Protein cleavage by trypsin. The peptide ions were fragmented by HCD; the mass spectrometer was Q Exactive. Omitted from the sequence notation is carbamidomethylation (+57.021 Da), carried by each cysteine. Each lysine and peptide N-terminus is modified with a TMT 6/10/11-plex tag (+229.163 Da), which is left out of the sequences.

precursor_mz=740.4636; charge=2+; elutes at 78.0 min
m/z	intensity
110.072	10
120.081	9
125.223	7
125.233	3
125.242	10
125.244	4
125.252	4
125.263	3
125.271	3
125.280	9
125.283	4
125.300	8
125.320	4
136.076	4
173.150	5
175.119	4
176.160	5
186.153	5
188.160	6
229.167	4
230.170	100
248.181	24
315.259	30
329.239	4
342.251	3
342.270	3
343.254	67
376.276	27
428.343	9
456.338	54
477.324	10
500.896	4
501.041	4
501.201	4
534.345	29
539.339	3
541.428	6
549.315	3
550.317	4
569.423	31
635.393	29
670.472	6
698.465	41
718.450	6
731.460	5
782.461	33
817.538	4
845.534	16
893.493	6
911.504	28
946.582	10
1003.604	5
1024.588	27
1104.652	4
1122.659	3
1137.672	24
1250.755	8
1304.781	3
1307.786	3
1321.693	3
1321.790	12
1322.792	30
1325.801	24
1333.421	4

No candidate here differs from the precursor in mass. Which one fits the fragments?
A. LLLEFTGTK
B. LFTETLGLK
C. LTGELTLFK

Answer A: LLLEFTGTK.

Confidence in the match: secure
Fragment annotation:
cleaved tag: 230.17
b1+: 343.25
b2+: 456.34
b4+: 698.47
y5+: 782.46
b3+: 569.42
a1+: 315.26
y4+: 635.39
y3+: 534.35
y6+: 911.50
y7+: 1024.59
y1+: 376.28
y8+: 1137.67
b5+: 845.53
b6+: 946.58
y2+: 477.32
imm. F: 120.08
a2+: 428.34
a4+: 670.47
a3+: 541.43
y6-H2O+: 893.49
b7+: 1003.60
p-H2O++: 731.46
b8+: 1104.65
a5+: 817.54